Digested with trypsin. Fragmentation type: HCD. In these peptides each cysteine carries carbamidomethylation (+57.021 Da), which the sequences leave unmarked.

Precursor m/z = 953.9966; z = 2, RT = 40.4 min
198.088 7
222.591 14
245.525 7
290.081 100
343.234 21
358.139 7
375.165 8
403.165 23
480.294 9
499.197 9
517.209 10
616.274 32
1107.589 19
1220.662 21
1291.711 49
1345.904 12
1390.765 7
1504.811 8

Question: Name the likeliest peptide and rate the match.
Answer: {"(fo)-NM(ox)INVALNNGTLQHPVK": "probable, 90%"}

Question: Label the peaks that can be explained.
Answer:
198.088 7 n/a
222.591 14 n/a
245.525 7 n/a
290.081 100 b2
343.234 21 y3
358.139 7 n/a
375.165 8 a3
403.165 23 b3
480.294 9 y4
499.197 9 b4-H2O
517.209 10 b4
616.274 32 b5
1107.589 19 y10
1220.662 21 y11
1291.711 49 y12
1345.904 12 n/a
1390.765 7 y13
1504.811 8 y14

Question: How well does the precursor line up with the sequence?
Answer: From the calculated m/z, 953.9938, an error of +2.9 ppm follows.

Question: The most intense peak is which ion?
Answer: Assignment for m/z 290.081: b2, i.e. the first 2 residues (NM), charge 1+.

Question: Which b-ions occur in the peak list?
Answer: b2, b3, b4 and b5.